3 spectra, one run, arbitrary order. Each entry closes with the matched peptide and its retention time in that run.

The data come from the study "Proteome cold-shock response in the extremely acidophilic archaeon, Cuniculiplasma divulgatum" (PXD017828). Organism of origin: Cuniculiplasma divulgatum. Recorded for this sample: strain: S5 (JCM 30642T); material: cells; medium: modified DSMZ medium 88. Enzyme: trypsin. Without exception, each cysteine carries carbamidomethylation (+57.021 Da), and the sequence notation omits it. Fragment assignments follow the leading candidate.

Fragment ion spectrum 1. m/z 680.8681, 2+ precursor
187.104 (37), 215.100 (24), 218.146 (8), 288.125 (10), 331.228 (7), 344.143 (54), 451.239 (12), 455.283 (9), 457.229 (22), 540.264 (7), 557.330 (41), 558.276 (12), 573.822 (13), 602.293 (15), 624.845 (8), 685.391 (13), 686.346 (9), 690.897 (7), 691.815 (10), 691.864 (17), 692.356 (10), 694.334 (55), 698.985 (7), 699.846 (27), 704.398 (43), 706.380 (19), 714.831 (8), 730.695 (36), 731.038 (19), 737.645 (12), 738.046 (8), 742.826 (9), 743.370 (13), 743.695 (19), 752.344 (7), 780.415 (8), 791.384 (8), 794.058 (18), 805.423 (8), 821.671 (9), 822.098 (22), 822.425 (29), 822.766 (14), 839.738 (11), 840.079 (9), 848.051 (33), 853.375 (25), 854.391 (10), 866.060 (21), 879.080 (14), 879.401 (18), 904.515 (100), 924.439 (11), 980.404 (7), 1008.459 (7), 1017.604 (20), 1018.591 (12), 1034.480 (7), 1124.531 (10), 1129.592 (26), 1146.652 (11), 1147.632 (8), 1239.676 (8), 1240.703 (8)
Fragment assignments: y2 218.146, y3 331.228, y5 557.330, y6 704.398, y8 904.515, y9 1017.604, y10 1146.652, y10++ 573.822, b2 215.100, b3 344.143, b4 457.229, b5 558.276, y10-NH3 1129.592, b5-H2O 540.264, a2 187.104
ID: DVEITVFPEIAK
Confidence: firm, 99%
RT (min): 65.3

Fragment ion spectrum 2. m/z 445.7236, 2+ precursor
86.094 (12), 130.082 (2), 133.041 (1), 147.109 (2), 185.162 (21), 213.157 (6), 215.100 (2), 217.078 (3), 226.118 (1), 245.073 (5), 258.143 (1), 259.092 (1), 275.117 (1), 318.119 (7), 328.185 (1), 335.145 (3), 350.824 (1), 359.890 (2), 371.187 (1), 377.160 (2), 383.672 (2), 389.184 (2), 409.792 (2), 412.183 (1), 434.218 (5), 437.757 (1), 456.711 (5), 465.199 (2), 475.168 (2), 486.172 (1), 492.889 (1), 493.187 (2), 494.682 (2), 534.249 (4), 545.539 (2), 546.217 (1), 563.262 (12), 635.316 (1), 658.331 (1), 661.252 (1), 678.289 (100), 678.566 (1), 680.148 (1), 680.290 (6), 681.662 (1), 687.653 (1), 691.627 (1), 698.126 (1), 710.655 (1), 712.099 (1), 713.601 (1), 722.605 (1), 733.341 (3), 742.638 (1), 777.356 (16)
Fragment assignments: y2 335.145, y3 434.218, y4 563.262, y5 678.289, y6 777.356, y6++ 389.184, b2 213.157, b3 328.185, y2-NH3 318.119, y5-NH3 661.252, a2 185.162, imm L/I 86.094
ID: IVDEVCR
Confidence: firm, 98%
RT (min): 35.5

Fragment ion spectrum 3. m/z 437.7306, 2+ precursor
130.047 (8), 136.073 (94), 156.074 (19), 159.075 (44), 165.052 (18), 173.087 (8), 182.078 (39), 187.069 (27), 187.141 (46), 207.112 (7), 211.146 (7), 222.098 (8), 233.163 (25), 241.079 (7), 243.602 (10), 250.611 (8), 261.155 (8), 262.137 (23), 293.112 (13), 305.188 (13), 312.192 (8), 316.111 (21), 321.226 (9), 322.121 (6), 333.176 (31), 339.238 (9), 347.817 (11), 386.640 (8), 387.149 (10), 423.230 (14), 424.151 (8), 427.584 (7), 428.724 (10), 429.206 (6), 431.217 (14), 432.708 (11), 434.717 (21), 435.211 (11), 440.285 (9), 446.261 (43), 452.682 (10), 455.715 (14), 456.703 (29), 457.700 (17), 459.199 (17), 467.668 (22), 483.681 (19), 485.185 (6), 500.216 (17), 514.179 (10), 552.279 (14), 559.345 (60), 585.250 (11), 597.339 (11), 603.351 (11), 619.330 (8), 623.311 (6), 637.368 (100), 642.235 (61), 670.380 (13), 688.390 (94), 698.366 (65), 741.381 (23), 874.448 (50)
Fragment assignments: y2 262.137, y3 333.176, y4 446.261, y5 559.345, y6 688.390, b2 187.069, b3 316.111, b4 429.206, y6-H2O 670.380, a2 159.075, p-H2O++ 428.724, p 874.448
ID: DAEILADK
Confidence: firm, 98%
RT (min): 38.8